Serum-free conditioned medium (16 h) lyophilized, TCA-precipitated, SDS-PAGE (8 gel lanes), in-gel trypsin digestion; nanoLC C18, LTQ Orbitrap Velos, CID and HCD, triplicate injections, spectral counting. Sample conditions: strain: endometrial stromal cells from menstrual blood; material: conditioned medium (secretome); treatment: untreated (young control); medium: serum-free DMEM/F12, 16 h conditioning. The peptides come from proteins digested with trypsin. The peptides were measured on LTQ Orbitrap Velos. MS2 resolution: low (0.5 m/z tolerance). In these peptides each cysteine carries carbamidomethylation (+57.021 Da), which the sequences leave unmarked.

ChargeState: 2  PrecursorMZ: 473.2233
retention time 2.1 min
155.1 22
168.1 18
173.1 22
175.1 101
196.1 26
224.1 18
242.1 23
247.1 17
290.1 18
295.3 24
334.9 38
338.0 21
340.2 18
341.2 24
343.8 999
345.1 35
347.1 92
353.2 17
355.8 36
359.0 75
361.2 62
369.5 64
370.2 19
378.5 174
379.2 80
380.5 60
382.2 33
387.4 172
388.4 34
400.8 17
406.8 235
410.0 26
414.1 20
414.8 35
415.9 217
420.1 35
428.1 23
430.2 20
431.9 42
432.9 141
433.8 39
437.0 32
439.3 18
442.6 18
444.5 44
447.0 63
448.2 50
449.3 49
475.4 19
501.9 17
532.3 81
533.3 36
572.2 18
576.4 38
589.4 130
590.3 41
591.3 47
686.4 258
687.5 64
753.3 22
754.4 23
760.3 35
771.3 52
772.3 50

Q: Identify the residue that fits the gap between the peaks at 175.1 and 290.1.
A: The residue mass of aspartate (D) is 115.0, which matches the gap of 115.0.

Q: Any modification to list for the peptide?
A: No, none.

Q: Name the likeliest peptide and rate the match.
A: DGSPGGKGDR 99%

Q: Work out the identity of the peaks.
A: b2-18 at 155.1; b2 at 173.1; y1 at 175.1; b3-18 at 242.1; y2 at 290.1; y7^2+ at 343.8; y3 at 347.1; y8^2+ at 387.4; y9-18^2+ at 406.8; y9^2+ at 415.9; y5 at 532.3; y5 M+1 at 533.3; y6 at 589.4; y6 M+1 at 590.3; y7 at 686.4; y7 M+1 at 687.5; b9-18 at 753.3; b9 at 771.3

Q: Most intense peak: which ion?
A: m/z 343.8 is labelled y7^2+, which refers to the last 7 residues (PGGKGDR), charge 2+.

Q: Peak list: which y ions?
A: y1, y2, y3, y5, y6, y7, y8 and y9.

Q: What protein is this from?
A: Collagen alpha-1(III) chain (COL3A1, P02461), residues 1025 to 1034.

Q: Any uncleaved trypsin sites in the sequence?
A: Number missed: 1, directly after K7.